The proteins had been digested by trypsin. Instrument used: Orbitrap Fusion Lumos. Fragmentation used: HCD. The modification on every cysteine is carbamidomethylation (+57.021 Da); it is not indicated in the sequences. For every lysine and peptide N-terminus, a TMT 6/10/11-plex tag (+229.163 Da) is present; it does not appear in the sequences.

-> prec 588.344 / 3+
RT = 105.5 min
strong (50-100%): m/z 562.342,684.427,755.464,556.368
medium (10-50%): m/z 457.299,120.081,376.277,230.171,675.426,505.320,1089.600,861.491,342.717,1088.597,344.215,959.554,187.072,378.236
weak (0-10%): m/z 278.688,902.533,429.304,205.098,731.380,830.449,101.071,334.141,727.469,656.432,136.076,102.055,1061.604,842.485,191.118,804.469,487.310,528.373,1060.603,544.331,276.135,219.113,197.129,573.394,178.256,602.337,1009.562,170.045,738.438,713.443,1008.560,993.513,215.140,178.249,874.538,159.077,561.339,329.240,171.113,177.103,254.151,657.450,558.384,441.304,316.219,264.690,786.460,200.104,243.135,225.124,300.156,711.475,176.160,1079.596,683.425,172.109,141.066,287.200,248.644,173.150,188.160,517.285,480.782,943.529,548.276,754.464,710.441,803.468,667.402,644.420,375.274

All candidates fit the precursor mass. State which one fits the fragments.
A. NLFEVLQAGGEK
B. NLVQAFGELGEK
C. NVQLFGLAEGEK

Pick B, NLVQAFGELGEK. Ion types: b and y; matched: 5 for A, 16 for B and 6 for C.

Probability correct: 99%
Peak assignments: 101.071: immonium Q | 102.055: immonium E | 120.081: immonium F | 159.077: int. GE-CO | 171.113: int. LG | 172.109: int. QA-CO | 177.103: int. FG-CO | 187.072: int. GE | 191.118: int. AF-CO | 200.104: int. QA | 205.098: int. FG | 215.140: int. EL-CO | 219.113: int. AF | 225.124: int. EL-H2O | 230.171: intact tag | 243.135: int. EL | 276.135: int. AFG | 300.156: int. GEL | 316.219: a1 | 334.141: int. FGE | 344.215: b1 | 376.277: y1 | 429.304: a2 | 457.299: b2 | 487.310: y2-H2O | 505.320: y2 | 528.373: a3 | 544.331: y3-H2O | 556.368: b3 | 562.342: y3 | 656.432: a4 | 667.402: b4-NH3 | 675.426: y4 | 684.427: b4 | 727.469: a5 | 738.438: b5-NH3 | 755.464: b5 | 786.460: y5-H2O | 804.469: y5 | 861.491: y6 | 874.538: a6 | 902.533: b6 | 959.554: b7 | 1008.560: y7 | 1009.562: y7+i | 1060.603: a8 | 1061.604: a8+i | 1079.596: y8 | 1088.597: b8 | 1089.600: b8+i